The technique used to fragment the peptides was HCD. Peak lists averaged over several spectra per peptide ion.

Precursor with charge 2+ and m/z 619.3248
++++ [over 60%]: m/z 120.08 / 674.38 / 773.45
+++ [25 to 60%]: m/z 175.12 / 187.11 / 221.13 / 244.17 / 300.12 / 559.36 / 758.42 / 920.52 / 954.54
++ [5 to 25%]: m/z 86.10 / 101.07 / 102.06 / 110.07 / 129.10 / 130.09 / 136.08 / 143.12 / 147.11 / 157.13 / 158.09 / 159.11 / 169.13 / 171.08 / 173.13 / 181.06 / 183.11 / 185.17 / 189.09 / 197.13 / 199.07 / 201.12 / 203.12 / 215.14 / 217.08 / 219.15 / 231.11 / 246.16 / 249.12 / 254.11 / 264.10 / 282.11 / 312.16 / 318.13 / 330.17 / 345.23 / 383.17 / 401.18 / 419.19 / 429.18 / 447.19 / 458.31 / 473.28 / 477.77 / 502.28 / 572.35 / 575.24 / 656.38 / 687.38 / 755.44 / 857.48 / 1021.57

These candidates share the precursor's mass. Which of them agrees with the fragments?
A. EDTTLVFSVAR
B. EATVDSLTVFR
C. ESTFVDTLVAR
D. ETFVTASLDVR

Option C, ESTFVDTLVAR. The counts of b and y ions that match are 4 for A, 1 for B, 11 for C and 2 for D.

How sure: 99%
Fragment ions:
86.10,immonium L/I
102.06,a1
120.08,immonium F
158.09,y1-NH3
175.12,y1
189.09,a2
197.13,int(TL-H2O)
199.07,b2-H2O
215.14,int(TL)
217.08,b2
221.13,int(TF-CO)
231.11,int(TF-H2O)
246.16,y2
249.12,int(TF)
300.12,b3-H2O
312.16,int(DTL-H2O)
318.13,b3
330.17,int(DTL)
345.23,y3
447.19,b4-H2O
458.31,y4
502.28,y9-H2O++
559.36,y5
656.38,y6-H2O
674.38,y6
755.44,y7-H2O
773.45,y7
920.52,y8
1021.57,y9